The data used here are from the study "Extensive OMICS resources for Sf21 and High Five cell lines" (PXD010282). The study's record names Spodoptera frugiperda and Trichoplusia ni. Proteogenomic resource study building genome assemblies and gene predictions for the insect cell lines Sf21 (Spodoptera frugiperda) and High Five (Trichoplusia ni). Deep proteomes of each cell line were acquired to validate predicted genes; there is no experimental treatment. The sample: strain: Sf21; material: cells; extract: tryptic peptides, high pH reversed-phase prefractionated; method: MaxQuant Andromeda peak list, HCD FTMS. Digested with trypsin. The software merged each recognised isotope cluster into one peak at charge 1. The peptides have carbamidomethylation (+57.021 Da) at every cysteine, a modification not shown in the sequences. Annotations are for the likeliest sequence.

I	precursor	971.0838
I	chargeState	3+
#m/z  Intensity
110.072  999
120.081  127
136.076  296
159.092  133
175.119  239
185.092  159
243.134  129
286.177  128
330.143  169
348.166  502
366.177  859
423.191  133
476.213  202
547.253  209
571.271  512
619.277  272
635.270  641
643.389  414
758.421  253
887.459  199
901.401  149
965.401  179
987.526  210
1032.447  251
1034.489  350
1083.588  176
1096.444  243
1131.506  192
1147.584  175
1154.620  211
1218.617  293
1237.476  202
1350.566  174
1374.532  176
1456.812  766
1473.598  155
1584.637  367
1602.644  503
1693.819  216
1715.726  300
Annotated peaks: 423.19 is y3 | 635.27 is y5 | 965.40 is y8 | 1096.44 is y9 | 366.18 is b3 | 547.25 is b9++ | 1473.60 is b12 | 1602.64 is b13 | 1715.73 is b14 | 571.27 is y5-CH4SO | 901.40 is y8-CH4SO | 1032.45 is y9-CH4SO | 1131.51 is y10-CH4SO | 348.17 is b3-H2O | 1584.64 is b13-H2O | 243.13 is int EL | 110.07 is imm(H) | 136.08 is imm(Y) | 159.09 is imm(W)
Best candidate: EVHPGLYHCGYCELVMSGWPDM(+15.99)EK at M+1
Probability: 0.90
Modifications: oxidation on M22
Elemental formula: C127H184N32O39S4
Calculated mass: 2909.2281 Da
Matched intensity: 57%